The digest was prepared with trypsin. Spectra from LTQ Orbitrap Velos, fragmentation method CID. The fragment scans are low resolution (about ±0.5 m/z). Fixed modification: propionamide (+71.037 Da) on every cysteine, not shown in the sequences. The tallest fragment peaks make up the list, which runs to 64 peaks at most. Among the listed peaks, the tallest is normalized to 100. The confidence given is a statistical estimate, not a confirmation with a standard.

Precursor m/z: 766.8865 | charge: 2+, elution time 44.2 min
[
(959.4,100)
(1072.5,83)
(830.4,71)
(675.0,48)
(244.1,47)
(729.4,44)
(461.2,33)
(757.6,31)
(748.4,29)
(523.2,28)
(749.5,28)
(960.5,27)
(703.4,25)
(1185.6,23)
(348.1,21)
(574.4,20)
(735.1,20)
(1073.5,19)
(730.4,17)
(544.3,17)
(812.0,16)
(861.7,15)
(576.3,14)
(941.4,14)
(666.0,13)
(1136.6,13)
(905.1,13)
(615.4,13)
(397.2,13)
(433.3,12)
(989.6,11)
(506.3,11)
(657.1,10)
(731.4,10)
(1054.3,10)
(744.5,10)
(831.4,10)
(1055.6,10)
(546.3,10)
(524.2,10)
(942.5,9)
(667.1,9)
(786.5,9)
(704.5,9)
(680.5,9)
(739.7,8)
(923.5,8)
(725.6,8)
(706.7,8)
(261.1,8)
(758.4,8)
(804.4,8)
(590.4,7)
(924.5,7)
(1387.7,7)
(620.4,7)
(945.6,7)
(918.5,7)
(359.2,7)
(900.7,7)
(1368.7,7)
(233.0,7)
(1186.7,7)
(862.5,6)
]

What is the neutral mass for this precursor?
(m/z − 1.00728) × 2 = 1531.758 Da.

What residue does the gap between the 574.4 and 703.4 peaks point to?
Here the gap is 129.0, a match for glutamate (E) with its residue mass of 129.0.

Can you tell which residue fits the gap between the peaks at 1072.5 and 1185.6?
The match is leucine or isoleucine (L/I): gap 113.1, residue mass 113.1.

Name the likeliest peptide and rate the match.
IAYILETNAM[+15.9949]SYK
Certainty: confident, 99%

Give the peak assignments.
348.1: b3; 397.2: y3; 433.3: a4; 461.2: b4; 544.3: y4; 546.3: a5; 574.4: b5; 615.4: y5; 666.0: y11-H2O++; 675.0: y11++; 703.4: b6; 704.5: b6 13C; 729.4: y6; 730.4: y6 13C; 757.6: prec-H2O++; 786.5: b7-H2O; 804.4: b7; 830.4: y7; 831.4: y7 13C; 918.5: b8; 941.4: y8-H2O; 942.5: y8-H2O 13C; 959.4: y8; 960.5: y8 13C; 989.6: b9; 1055.6: y9-NH3; 1072.5: y9; 1073.5: y9 13C; 1136.6: b10; 1185.6: y10; 1186.7: y10 13C; 1368.7: b12-H2O

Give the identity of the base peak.
Peak at m/z 959.4, assigned y8: the last 8 residues (ETNAMSYK), charge 1+.

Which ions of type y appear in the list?
y3, y4, y5, y6, y7, y8, y9, y10 and y11.